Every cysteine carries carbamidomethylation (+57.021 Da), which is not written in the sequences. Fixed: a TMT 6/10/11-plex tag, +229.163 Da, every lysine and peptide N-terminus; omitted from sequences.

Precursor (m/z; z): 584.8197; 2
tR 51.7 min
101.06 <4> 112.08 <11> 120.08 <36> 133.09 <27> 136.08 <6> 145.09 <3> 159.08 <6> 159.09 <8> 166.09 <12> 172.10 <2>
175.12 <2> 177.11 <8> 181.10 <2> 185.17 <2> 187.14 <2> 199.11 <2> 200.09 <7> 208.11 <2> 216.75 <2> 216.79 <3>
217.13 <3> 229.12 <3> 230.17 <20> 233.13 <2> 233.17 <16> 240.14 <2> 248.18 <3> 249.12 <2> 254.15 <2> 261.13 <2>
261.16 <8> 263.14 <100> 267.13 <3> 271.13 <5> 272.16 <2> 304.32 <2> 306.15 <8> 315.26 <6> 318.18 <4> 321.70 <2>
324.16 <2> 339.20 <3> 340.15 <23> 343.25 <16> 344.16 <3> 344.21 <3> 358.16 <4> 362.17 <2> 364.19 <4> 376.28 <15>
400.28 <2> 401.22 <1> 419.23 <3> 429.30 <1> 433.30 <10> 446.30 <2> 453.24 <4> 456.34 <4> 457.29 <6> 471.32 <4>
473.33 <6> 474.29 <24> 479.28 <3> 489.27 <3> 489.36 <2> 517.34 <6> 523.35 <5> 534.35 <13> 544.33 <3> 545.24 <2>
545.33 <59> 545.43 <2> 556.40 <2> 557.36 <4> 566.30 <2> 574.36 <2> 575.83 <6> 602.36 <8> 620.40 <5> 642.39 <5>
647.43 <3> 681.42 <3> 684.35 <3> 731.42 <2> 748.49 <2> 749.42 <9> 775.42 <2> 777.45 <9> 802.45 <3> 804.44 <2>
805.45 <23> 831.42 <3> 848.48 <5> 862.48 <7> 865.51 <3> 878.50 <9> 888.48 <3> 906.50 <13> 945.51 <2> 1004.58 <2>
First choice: LMAPYTPF (near certain, 99%)
PTMs: only the fixed ones
Error: +4.1 ppm
Explained intensity: 50%
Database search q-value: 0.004
Stretches of unproven order: none
Peak assignments: y1 +F 166.09 | y2 +P 263.14 | y3 +T 364.19 | b1 +L 343.25 | b2 +M 474.29 | b3 +A 545.33 | b4 +P 642.39 | b5 +Y 805.45 | b6 +T 906.50 | b6-H2O 888.48 | a1 315.26 | a2 446.30 | a3 517.34 | a5 777.45 | a6 878.50 | int. TP-H2O 181.10 | int. TP 199.11 | int. PYT-H2O 344.16 | int. PYT 362.17 | imm(F) 120.08 | imm(Y) 136.08 | intact tag 230.17

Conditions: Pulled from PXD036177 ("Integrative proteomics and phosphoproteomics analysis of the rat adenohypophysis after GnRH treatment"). Derived from Rattus norvegicus. The sample: material: adenohypophysis; multiplexed conditions: negative control and GnRH (gonadorelin) treated. Proteins were subjected to digestion with trypsin. Instrument used: Q Exactive HF. Fragmentation used: HCD.